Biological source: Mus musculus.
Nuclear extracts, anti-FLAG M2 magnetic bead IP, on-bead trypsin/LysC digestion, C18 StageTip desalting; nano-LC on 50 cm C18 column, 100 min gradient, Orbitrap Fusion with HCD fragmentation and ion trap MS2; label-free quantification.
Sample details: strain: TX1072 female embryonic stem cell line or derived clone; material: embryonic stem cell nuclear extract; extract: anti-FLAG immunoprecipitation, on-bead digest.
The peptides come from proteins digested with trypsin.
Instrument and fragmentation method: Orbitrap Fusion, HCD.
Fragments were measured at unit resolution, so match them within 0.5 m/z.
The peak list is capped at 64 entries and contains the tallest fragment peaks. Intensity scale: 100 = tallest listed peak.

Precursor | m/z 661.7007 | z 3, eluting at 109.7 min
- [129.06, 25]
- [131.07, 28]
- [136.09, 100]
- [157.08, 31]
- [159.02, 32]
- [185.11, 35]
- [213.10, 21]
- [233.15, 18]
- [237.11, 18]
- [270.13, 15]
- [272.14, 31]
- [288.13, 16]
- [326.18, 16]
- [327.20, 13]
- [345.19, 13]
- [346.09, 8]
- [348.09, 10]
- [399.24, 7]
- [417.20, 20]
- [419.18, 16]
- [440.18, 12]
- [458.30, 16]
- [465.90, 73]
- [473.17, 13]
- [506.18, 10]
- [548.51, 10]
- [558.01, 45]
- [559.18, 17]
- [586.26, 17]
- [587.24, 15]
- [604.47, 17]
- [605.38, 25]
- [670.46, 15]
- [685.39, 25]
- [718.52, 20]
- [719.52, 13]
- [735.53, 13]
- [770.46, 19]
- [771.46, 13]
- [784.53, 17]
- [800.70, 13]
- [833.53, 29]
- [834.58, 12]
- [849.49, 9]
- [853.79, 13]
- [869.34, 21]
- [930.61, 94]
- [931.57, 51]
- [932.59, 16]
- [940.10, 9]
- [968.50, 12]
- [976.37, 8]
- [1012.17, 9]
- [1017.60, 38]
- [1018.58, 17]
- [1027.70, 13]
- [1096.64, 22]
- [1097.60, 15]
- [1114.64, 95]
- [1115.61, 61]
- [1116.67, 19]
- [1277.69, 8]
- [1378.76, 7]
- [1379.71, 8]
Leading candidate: SAIFSVTYPSPDIFLVVK [high, 99%]
Formula: C96H147N19O26
Error: +1.9 ppm
Bond coverage: 13 of 17
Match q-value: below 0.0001
Precursor neutral mass: 1982.080 Da
Order not shown by the fragments: S1-A2, V6-T7, V16-K18
Assigned peaks: y1-H2O = 129.06, a2 = 131.07, imm. Y = 136.09, b2 = 159.02, b3 = 272.14, y3 = 345.19, b4 = 419.18, y4 = 458.30, y8(2+) = 465.90, b5 = 506.18, y10(2+) = 558.01, y5 = 605.38, y6 = 718.52, y7 = 833.53, y7 isotope = 834.58, b8 or b16(2+) = 869.34, y8 = 930.61, y8 isotope = 931.57, y9 = 1017.60, y9 isotope = 1018.58, y10-H2O = 1096.64, y10-H2O isotope = 1097.60, y10 = 1114.64, y10 isotope = 1115.61, y11 = 1277.69